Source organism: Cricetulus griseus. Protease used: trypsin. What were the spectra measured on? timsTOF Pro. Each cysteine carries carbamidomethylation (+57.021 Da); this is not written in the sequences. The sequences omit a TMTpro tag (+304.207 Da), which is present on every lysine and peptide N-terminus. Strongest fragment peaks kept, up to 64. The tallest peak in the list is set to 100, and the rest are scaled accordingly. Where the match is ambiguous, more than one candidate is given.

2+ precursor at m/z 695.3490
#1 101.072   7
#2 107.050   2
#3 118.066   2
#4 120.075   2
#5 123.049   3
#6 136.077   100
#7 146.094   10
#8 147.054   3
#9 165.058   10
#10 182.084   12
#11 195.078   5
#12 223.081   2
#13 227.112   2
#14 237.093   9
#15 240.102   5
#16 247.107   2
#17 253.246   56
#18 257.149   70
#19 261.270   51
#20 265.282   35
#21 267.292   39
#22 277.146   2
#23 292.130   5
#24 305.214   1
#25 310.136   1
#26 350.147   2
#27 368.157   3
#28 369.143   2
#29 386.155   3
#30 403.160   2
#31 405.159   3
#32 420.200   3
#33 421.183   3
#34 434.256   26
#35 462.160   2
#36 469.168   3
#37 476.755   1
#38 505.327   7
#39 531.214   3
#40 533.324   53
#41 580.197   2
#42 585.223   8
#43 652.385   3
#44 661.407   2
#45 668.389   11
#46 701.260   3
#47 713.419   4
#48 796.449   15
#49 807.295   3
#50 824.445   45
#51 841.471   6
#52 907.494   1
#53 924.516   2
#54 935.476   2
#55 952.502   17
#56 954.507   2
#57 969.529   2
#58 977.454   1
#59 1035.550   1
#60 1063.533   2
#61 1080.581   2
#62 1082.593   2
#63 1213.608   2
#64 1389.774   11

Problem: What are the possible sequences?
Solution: EVYQQQQY, almost certain, 99%

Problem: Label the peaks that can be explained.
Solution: 101.072 imm(Q); 136.077 imm(Y); 292.130 y2-H2O; 305.214 tag ion; 310.136 y2; 434.256 b1; 505.327 a2; 533.324 b2; 668.389 a3; 796.449 a4; 824.445 b4; 935.476 b5-NH3; 952.502 b5; 1063.533 b6-NH3